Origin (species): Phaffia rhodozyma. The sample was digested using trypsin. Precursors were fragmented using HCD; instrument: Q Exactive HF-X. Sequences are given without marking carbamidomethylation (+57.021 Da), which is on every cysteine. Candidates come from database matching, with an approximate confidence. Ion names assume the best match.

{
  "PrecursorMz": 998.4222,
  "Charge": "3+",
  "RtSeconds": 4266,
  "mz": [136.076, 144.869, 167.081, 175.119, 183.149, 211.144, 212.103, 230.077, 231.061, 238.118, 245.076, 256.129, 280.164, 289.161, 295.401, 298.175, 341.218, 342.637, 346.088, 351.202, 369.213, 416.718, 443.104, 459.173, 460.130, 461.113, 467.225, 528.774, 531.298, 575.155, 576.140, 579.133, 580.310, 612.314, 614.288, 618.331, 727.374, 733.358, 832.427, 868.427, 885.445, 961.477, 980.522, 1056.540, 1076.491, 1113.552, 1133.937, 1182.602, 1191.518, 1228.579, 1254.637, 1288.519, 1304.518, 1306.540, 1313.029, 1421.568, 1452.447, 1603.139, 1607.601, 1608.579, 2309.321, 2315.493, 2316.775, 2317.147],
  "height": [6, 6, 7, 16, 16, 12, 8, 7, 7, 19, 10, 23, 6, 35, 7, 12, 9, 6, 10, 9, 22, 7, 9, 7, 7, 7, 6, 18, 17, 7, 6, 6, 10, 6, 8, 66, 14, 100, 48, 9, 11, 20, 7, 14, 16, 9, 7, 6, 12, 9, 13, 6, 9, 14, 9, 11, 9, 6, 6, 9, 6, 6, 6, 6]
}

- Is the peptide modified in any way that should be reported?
  Yes. Reportable: a diglycine remnant of ubiquitin on K24.

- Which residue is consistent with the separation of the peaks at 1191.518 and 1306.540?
  The spacing of 115.022 matches aspartate (D), whose residue mass is 115.027.

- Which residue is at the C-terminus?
  Arginine (R).

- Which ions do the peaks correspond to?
  175.119,y1
289.161,y2
531.298,y3
618.331,y4
733.358,y5
832.427,y6
416.718,y6++
961.477,y7
1076.491,y8
1191.518,y9
1306.540,y10
1421.568,y11
1133.937,y19++
1313.029,y22++
211.144,b2
298.175,b3
369.213,b4
580.310,b6
727.374,b7
885.445,b9
1113.552,b11
1228.579,b12
1288.519,y10-H2O
1304.518,y22-NH3++
280.164,b3-H2O
351.202,b4-H2O
868.427,b9-NH3
980.522,b10-H2O
183.149,a2
341.218,a4
212.103,internal PN
230.077,internal DN
231.061,internal DD
238.118,internal PSA-H2O
245.076,internal DE
256.129,internal PSA
346.088,internal DDD
459.173,internal LDDD
460.130,internal DDDN
461.113,internal DDDD
467.225,internal PSAPN
614.288,internal PSAPNF

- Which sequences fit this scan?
  1) IPSAPNFGTLDDDNDDDDDEVDSK(gg)NR [almost certain, 99%]

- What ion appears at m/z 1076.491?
  m/z 1076.491 represents y8, namely the last 8 residues (DEVDSKNR), charge 1+.

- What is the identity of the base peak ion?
  Assignment for m/z 733.358: y5, i.e. the last 5 residues (DSKNR), charge 1+.

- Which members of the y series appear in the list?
  y1, y2, y3, y4, y5, y6, y7, y8, y9, y10, y11, y19 and y22.